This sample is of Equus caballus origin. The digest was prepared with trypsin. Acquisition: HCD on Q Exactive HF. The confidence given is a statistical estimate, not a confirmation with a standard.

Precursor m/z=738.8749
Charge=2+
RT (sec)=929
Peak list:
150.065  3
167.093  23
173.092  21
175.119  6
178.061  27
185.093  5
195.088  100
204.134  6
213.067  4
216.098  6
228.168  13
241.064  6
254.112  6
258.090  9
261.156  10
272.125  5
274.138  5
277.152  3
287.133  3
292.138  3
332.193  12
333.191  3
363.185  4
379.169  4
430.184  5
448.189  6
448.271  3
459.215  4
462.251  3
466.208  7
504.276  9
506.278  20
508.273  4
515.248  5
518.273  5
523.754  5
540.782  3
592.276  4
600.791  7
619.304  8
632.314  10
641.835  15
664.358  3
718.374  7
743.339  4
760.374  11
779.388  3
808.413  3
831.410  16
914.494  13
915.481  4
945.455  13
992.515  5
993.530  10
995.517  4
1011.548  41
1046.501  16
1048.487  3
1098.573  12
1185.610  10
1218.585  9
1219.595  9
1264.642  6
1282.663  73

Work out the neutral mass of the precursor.
1475.735 Da [(m/z − 1.00728) × 2].

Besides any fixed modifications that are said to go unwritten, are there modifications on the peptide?
No modifications to list.

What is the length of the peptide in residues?
15 residues long.

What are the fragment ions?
{"167.093": "a2", "173.092": "internal TA", "185.093": "internal PS", "195.088": "b2", "204.134": "y2", "254.112": "internal PSS-H2O", "272.125": "internal PSS", "292.138": "b3", "332.193": "y3", "379.169": "b4", "448.189": "b5-H2O", "466.208": "b5", "504.276": "y5", "506.278": "y10(2+)", "508.273": "internal PPVVD", "540.782": "y11-H2O(2+)", "619.304": "y6", "641.835": "y13(2+)", "718.374": "y7", "914.494": "y9", "993.530": "y10-H2O", "1011.548": "y10", "1098.573": "y11", "1185.610": "y12", "1264.642": "y13-H2O", "1282.663": "y13"}

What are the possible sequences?
GHPSSPPVVDTAQGK (almost certain, 99%)